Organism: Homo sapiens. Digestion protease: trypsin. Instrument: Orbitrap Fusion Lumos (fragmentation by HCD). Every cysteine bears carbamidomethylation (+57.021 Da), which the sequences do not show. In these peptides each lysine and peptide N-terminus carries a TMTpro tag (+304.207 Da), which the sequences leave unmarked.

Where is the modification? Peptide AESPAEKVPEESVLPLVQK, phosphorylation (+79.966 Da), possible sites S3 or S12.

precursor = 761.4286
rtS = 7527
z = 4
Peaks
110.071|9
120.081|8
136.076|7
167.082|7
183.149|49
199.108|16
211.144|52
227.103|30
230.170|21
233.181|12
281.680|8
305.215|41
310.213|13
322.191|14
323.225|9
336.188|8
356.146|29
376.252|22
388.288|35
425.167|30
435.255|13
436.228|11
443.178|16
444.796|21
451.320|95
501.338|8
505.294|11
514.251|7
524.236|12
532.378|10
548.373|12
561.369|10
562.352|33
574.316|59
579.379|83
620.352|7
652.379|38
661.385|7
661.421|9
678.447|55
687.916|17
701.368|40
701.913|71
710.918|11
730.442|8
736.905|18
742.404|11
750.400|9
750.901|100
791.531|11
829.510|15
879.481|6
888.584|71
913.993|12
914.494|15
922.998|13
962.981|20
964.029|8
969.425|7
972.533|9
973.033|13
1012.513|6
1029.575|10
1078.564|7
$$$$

The site that agrees with b7^2+ at 701.368, b8^2+ at 750.901 and b6 at 969.425 is S3 and not S12. S3 bears the modification, and the peptide is AES[+79.9663]PAEKVPEESVLPLVQK.

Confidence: 99%
Explained peaks: 750.901 b8^2+; 451.320 y1; 579.379 y2; 701.913 b8-H3PO4^2+; 888.584 y5; 574.316 b3-H3PO4; 678.447 y3; 211.144 LP internal; 183.149 LP-CO internal; 305.215 intact tag; 701.368 b7^2+; 652.379 b7-H3PO4^2+; 562.352 y2-NH3; 227.103 PE internal; 356.146 PEE internal; 376.252 b1; 444.796 y5^2+; 962.981 b12-H2O^2+; 443.178 PEES internal; 199.108 PE-CO internal; 829.510 PAEKV internal; 922.998 b12-H3PO4^2+; 310.213 VLP internal; 973.033 b13-H3PO4^2+ isotope; 505.294 b2; 742.404 b5-H3PO4; 791.531 y4; 561.369 y2-H2O; 532.378 KV internal; 972.533 b13-H3PO4^2+; 661.421 y3-NH3; 501.338 y6^2+; 730.442 PAEK internal; 281.680 y2-NH3^2+; 969.425 b6; 1012.513 b13-H2O^2+; 879.481 b11-H3PO4^2+